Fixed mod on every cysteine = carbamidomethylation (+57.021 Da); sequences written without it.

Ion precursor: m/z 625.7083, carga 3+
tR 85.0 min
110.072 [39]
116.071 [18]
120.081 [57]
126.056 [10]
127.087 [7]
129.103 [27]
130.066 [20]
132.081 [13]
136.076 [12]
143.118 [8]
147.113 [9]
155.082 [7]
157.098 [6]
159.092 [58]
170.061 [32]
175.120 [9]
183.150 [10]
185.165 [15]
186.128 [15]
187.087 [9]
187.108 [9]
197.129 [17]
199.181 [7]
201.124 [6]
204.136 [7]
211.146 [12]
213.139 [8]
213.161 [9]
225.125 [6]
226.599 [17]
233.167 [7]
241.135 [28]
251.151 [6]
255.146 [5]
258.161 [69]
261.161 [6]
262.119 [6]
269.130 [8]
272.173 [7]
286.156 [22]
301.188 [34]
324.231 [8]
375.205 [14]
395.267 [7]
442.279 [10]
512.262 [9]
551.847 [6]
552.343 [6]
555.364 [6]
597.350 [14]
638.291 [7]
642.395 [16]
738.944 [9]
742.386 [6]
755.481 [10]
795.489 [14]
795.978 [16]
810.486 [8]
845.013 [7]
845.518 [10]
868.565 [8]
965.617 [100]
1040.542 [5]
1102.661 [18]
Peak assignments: y(1) +R (175.120), y(2) +P (272.173), y(4) +GL (442.279), y(5) +I (555.364), y(6) +S (642.395), y(7) +L (755.481), y(8) +L (868.565), y(9) +P (965.617), y(10)^2 +H (551.847), y(13)^2 +FNL (738.944), y(14)^2 +L (795.489), y(15)^2 +V (845.013), b(2) +WV (286.156), y(2)-NH3 (255.146), a(2) (258.161), int PL-CO (183.150), int VL-CO (185.165), int LS (201.124), int PL (211.146), int VL (213.161), int LF-CO (233.167), int LH (251.151), int LF (261.161), int FN (262.119), int PLL (324.231), int LFN (375.205), int FNLH (512.262), immonium H (110.072), immonium F (120.081), immonium W (159.092), y(15)^2 iso1 (845.518)
Suggested sequence: WVLFNLHPLLSIGLPR [99%]
Molecular formula: C92H143N23O19
Theoretical neutral mass: 1874.0931 Da
Cleavages seen: 12 of 15
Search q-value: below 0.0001

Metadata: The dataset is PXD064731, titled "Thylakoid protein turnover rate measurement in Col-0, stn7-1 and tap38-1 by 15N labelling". The sample was sourced from Arabidopsis thaliana. Sample details: strain: Col-0; genotype: wild type; treatment: 15N metabolic labelling. Cleaved with trypsin. Spectra were acquired by HCD fragmentation; the instrument was Orbitrap Exploris 240.